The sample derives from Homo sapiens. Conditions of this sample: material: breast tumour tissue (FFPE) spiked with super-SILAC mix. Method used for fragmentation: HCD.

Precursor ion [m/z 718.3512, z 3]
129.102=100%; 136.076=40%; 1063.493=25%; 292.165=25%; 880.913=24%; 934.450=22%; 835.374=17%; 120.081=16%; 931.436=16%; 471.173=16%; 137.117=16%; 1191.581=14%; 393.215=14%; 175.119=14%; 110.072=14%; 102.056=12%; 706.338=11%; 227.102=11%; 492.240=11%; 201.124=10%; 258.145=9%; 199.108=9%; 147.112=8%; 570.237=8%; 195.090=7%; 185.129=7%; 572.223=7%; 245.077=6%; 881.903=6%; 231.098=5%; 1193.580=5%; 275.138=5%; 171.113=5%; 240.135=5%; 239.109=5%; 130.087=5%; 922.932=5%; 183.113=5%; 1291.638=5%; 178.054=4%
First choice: YKTPEEDVKEVEVDRSET [0.90]
Mods: none
Chemical formula: C91H145N23O37
Cleavages seen: 8 of 17
Protein match: Collagen alpha-1(XII) chain (COL12A1, Q99715)
Position in protein: 1600-1617
Taxon: Homo sapiens
Precursor neutral mass: 2152.032 Da
Stretches of unproven order: Y1-K2, P4-V8, V13-D14, R15-T18
Annotated peaks:
129.102=100% "?"; 136.076=40% "Imm-Y"; 1063.493=25% "y9"; 292.165=25% "b2"; 880.913=24% "y15^2+"; 934.450=22% "y8"; 835.374=17% "y7"; 120.081=16% "?"; 931.436=16% "y16^2+"; 471.173=16% "internal PEED"; 137.117=16% "?"; 1191.581=14% "y10"; 393.215=14% "b3"; 175.119=14% "?"; 110.072=14% "?"; 102.056=12% "y1-H2O"; 706.338=11% "y6"; 227.102=11% "internal PE"; 492.240=11% "y4"; 201.124=10% "?"; 258.145=9% "internal KE"; 199.108=9% "internal TP"; 147.112=8% "?"; 570.237=8% "internal PEEDV"; 195.090=7% "?"; 185.129=7% "?"; 572.223=7% "?"; 245.077=6% "internal ED"; 881.903=6% "?"; 231.098=5% "y2-H2O"; 1193.580=5% "?"; 275.138=5% "b2-NH3"; 171.113=5% "internal TP-CO"; 240.135=5% "internal KE-H2O"; 239.109=5% "?"; 130.087=5% "?"; 922.932=5% "y16-NH3^2+"; 183.113=5% "?"; 1291.638=5% "?"; 178.054=4% "?"